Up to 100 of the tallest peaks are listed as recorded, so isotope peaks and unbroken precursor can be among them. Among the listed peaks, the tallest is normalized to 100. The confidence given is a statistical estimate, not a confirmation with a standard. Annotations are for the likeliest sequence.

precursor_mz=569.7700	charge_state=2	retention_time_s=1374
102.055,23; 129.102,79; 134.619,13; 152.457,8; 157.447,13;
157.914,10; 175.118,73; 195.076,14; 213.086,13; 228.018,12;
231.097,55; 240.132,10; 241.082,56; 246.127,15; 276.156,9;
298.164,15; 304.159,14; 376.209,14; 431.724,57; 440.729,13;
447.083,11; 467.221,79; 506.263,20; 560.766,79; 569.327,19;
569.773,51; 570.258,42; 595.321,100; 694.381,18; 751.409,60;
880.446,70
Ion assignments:
  102.055 a1
  175.118 y1
  231.097 a2
  241.082 b2-H2O
  298.164 y4²⁺
  304.159 y2
  376.209 y6²⁺
  431.724 y7-H2O²⁺
  440.729 y7²⁺
  467.221 y3
  560.766 precursor-H2O²⁺
  569.773 precursor²⁺
  595.321 y4
  694.381 y5
  751.409 y6
  880.446 y7
Rank 1: EEEGVKYER
Match confidence: 0.99
Modifications: none; Calculated mass: 1137.5302 Da; Mass error: -4.2 ppm; Bonds covered: 7 of 8; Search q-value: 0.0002; Protein match: DEP domain-containing mTOR-interacting protein (DEPTOR, Q8TB45); Location: 155-163; Species: Homo sapiens; Observed mass: 1137.525 Da; Order taken from the database: none

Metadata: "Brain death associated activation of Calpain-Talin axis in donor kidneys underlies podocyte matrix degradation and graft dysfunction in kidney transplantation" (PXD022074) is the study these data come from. In terms of species, the sample is from Homo sapiens. Sample conditions: run type: fraction series; material: kidney cortex biopsy, pooled; fraction: gel slice 14. Protein digestion was performed with trypsin. Spectra from Q Exactive HF.